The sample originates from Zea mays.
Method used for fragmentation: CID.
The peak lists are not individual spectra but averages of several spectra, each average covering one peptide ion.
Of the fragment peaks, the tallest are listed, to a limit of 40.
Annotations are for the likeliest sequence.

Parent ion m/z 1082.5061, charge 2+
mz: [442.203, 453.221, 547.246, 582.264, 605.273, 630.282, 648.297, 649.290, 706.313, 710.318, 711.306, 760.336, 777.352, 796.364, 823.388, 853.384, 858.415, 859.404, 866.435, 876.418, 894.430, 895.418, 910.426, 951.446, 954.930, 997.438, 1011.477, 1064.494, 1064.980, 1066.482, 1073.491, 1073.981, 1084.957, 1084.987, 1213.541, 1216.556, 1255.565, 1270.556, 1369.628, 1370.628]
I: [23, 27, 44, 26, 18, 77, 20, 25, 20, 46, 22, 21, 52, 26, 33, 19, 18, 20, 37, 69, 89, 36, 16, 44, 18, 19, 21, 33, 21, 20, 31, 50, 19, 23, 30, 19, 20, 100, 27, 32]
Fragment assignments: 453.22 [y3+], 582.26 [y4+], 710.32 [y5+], 823.39 [y6+], 910.43 [y7+], 1011.48 [y8+], 1213.54 [y10+], 1270.56 [y11+], 1369.63 [y12+], 997.44 [y18++], 547.25 [b6+], 648.30 [b7+], 894.43 [b9+], 951.45 [b10+], 1066.48 [b11+], 442.20 [b5-H2O+], 630.28 [b7-H2O+], 777.35 [b8-H2O+], 876.42 [b9-H2O+], 866.44 [a9+], 1073.49 [precursor-H2O++], 1073.98 [precursor-NH3++], 895.42 [b9+ isotope], 1370.63 [y12+ isotope]
Match: GLSMASTFVGN[Deamidated]STSIQEMFR
Confidence: 99%
Runners-up: none
Molecular formula: C92H146N24O32S2
Monoisotopic mass: 2162.9976 Da
Order not shown by the fragments: G1-L2, S3-S6, M18-R20